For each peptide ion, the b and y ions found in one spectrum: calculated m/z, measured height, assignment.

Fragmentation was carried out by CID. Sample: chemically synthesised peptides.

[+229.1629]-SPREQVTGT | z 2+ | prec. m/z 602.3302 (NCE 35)
278.135 5 y3+
317.202 32 b1+
350.203 18 b4++
377.203 5 y4+
414.255 37 b2+
463.766 24 b6++
505.262 39 y5+
514.290 63 b7++
542.801 100 b8++
570.356 50 b3+
699.399 13 b4+
827.457 8 b5+
887.458 66 y8+
926.526 13 b6+
1027.573 5 b7+
1084.595 3 b8+

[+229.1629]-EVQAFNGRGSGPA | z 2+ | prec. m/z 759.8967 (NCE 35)
244.129 1 y3+
301.156 3 y7++
331.161 6 y4+
358.178 3 y8++
359.213 16 b1+
431.712 2 y9++
458.281 15 b2+
531.260 5 y11++
544.284 4 y6+
566.309 19 b8++
580.794 3 y12++
586.340 21 b3+
594.820 2 b9++
601.305 9 y7+
638.336 7 b10++
657.377 20 b4+
666.847 23 b11++
715.348 100 y8+
804.445 11 b5+
862.417 11 y9+
918.488 7 b6+
933.454 16 y10+
975.510 4 b7+
1061.512 20 y11+
1131.611 3 b8+
1160.581 17 y12+
1188.632 1 b9+
1332.686 1 b11+

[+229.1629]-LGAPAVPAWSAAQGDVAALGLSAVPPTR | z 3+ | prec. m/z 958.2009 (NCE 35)
470.272 100 y4+
471.313 17 b3+
569.341 9 y5+
639.403 2 b5+
640.378 9 y6+
712.399 2 y15++
727.410 11 y7+
738.471 26 b6+
811.947 2 y17++
840.494 4 y8+
890.981 2 y19++
897.515 13 y9+
906.561 4 b8+
1010.599 4 y10+
1081.636 4 y11+
1092.640 4 b9+
1117.600 6 y23++
1152.674 11 y12+
1179.672 2 b10+
1250.709 2 b11+
1321.747 4 b12+

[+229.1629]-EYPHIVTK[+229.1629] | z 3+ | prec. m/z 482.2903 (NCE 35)
359.213 3 b1+
376.276 8 y1+
378.698 100 b4++
413.771 1 y5++
435.240 46 b5++
477.323 11 y2+
522.276 8 b2+
535.298 4 b7++
543.829 2 y7++
576.392 49 y3+
619.329 6 b3+
689.476 13 y4+
756.388 12 b4+

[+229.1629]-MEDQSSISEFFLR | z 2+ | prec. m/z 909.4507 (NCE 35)
361.211 13 b1+
435.271 4 y3+
490.253 23 b2+
582.340 27 y4+
605.280 100 b3+
607.314 2 y10++
711.382 2 y5+
733.339 17 b4+
798.414 13 y6+
820.371 13 b5+
998.531 12 y8+
1020.487 15 b7+
1085.563 17 y9+
1107.519 8 b8+
1213.621 73 y10+
1236.562 25 b9+
1328.648 19 y11+
1383.630 10 b10+
1457.691 15 y12+
1530.698 8 b11+
1643.782 10 b12+

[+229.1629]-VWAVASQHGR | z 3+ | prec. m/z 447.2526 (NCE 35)
175.119 7 y1+
185.103 4 y3++
232.140 14 y2+
249.133 5 y4++
292.649 25 y5++
328.167 36 y6++
329.239 10 b1+
369.199 48 y3+
377.701 17 y7++
413.220 11 y8++
497.258 24 y4+
506.260 12 y9++
515.318 17 b2+
554.809 8 b8++
583.319 17 b9++
584.290 53 y5+
586.355 100 b3+
655.327 48 y6+
685.423 54 b4+
754.395 4 y7+
756.461 19 b5+
843.493 2 b6+
971.551 2 b7+